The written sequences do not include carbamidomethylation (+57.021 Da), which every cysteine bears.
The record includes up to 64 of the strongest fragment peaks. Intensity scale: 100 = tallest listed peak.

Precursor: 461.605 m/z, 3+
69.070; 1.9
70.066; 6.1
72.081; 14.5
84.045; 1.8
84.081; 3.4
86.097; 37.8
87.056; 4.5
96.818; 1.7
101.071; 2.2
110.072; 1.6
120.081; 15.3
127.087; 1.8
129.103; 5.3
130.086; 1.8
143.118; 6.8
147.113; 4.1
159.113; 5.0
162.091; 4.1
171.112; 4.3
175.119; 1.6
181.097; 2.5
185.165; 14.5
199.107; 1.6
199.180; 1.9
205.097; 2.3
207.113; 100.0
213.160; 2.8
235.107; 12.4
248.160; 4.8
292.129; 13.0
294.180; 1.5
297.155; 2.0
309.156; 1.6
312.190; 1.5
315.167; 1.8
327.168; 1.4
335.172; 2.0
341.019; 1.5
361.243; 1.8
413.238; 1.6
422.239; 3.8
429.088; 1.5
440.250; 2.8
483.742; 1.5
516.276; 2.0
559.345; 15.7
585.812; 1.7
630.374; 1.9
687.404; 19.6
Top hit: IVGDGIAIKPTGNK
Conf.: uncertain, 60%
Observed mass: 1381.793 Da
Matched peaks: 70.07 imm. P, 72.08 imm. V, 84.08 imm. K-NH3, 86.10 imm. L/I, 87.06 imm. N, 129.10 y1-H2O, 130.09 y1-NH3, 147.11 y1, 185.17 a2, 213.16 b2, 516.28 y5
Apparently also in the isolation window: SFGAPTITK (2+), giving 235.11 b2, 248.16 y2, 292.13 b3, 361.24 y3, 559.35 y5, 687.40 y7

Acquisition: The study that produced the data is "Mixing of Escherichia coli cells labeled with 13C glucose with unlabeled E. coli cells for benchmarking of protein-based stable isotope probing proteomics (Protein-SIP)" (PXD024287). The analysed material came from Escherichia coli. Enzyme: trypsin. Fragmentation was carried out by HCD, with Q Exactive Plus as the instrument.